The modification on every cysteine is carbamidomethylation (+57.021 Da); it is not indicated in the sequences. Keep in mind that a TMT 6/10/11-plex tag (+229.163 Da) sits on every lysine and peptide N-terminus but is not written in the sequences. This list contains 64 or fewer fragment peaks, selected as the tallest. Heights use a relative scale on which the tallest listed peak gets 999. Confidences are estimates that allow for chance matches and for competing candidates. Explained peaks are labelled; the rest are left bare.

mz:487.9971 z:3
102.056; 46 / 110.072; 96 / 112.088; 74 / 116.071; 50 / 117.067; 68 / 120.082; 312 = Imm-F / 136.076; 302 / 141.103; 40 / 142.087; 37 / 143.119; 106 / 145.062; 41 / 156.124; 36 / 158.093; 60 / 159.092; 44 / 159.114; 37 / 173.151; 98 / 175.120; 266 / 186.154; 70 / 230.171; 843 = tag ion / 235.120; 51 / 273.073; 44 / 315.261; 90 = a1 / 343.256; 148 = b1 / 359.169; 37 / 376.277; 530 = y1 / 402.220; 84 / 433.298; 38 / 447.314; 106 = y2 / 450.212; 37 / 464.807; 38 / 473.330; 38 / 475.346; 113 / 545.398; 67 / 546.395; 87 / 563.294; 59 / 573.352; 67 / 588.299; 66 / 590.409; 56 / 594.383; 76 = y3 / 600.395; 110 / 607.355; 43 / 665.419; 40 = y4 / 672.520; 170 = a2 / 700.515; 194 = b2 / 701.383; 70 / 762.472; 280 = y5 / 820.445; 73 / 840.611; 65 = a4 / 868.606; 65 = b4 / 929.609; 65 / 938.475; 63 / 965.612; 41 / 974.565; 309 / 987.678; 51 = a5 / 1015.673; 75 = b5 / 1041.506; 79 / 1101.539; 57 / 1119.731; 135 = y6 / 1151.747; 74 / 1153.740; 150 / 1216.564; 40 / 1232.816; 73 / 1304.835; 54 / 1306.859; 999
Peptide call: LKPAFAK - 0.99
Modified residues: only the fixed ones
Theoretical neutral mass: 1460.9688 Da
Cleavages seen: 6 of 6
Precursor neutral mass: 1460.969 Da
Specificity: one end was not made by the enzyme

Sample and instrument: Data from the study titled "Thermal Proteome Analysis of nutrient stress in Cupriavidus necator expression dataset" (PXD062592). The sample was taken from Cupriavidus necator H16. The sample: strain: H16; material: cells. Protein digestion was performed with trypsin. Run on Q Exactive. Where isotope peaks gave a fragment's charge, it was converted to its singly charged m/z.